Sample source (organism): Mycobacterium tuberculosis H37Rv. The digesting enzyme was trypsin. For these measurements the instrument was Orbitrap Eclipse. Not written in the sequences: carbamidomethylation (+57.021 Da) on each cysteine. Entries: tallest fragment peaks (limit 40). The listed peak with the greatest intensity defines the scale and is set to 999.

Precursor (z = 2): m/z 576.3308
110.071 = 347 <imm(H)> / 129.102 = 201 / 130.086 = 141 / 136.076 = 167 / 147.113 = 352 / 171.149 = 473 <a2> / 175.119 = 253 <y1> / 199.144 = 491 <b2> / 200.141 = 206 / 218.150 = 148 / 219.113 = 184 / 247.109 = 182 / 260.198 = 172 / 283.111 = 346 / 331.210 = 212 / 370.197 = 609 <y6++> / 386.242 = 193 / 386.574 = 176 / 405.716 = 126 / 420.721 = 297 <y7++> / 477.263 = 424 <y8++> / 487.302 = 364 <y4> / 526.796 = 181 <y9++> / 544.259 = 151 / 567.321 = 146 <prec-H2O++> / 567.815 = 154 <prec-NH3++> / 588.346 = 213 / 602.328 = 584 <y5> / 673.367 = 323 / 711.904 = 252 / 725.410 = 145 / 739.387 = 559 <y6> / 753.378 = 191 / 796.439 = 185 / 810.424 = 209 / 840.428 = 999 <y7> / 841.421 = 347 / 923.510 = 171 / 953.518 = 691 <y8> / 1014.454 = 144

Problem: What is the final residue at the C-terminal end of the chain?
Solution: Arginine, i.e. R.

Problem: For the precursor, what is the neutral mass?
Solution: 1150.647 Da, which is the difference m/z − 1.00728 multiplied by 2.

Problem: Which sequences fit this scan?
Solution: VVLTHDIAQR
Match probability: 99%
Probable co-eluting peptide: QVIHGVADVGR (2+, m/z 575.82): 331.210 = y3; 673.367 = y7; 810.424 = y8; 923.510 = y9